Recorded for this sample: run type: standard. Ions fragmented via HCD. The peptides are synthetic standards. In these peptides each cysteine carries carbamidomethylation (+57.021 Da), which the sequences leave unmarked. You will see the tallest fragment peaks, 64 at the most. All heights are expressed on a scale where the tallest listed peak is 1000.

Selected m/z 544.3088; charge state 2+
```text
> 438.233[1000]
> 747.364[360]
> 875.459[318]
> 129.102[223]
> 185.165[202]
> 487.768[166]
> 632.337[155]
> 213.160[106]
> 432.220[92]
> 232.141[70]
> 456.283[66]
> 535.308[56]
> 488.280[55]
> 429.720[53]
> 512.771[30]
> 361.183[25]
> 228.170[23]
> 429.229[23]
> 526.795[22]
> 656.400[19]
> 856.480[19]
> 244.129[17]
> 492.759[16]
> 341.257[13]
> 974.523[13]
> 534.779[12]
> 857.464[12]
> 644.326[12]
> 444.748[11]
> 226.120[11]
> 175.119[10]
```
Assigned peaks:
m/z 438.233: y8 2+
m/z 747.364: y7
m/z 875.459: y8
m/z 185.165: a2
m/z 487.768: y9 2+
m/z 632.337: y6
m/z 213.160: b2
m/z 432.220: y4
m/z 232.141: y2
m/z 456.283: b4
m/z 535.308: precursor-H2O 2+
m/z 429.720: y8-NH3 2+
m/z 361.183: y3
m/z 228.170: int(VK)
m/z 429.229: y8-H2O 2+
m/z 656.400: b6
m/z 856.480: b8
m/z 244.129: int(KD)
m/z 341.257: b3
m/z 974.523: y9
m/z 175.119: y1
Possible sequences:
1. LVKDSIAEGR | high
Modifications: none
Calculated mass: 1086.6033 Da
Precursor mass error: -0.3 ppm
Intensity explained: 87%
Observed mass: 1086.603 Da
Order not shown by the fragments: S5-I6